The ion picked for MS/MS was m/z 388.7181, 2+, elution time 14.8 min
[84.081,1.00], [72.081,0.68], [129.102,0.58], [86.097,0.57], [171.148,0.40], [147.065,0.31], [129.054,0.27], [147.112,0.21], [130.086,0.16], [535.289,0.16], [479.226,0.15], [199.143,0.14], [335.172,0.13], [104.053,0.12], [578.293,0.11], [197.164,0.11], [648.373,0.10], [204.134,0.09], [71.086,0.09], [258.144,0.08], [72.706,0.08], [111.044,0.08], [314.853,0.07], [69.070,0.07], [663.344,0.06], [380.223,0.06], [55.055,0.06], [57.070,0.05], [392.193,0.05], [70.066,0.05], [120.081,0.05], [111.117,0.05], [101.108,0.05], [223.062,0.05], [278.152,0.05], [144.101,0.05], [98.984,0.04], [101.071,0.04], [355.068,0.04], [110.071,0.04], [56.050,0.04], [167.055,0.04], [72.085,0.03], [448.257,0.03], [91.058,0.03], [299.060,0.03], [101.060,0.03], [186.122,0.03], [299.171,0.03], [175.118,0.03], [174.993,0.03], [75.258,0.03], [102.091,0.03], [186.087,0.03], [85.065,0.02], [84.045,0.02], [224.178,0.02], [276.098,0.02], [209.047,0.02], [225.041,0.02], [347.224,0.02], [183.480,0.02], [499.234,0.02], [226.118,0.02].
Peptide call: VVVSGMGK
Confidence in the match: firm
Other candidates: nothing close
Calculated monoisotopic mass: 775.4262 Da; Backbone bonds with an ion: 6 of 7; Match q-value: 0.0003; Source protein: D-arabinose 5-phosphate isomerase (kdsD, A0A0K2GFH1); Protein positions: 65-72; Organism: Nitrospira moscoviensis
Fragment matches:
imm V	72.081
imm K-NH3	84.081
imm K	101.108
imm M	104.053
y1-H2O	129.102
y1-NH3	130.086
y1	147.112
a2	171.148
y2-H2O	186.122
b2	199.143
y2	204.134
SGM internal	276.098
y3	335.172
y4	392.193
y5	479.226
y6	578.293

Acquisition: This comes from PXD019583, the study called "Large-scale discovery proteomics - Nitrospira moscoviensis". The sample was prepared from Nitrospira moscoviensis. The proteins had been digested by trypsin. The mass spectrometer was Q Exactive.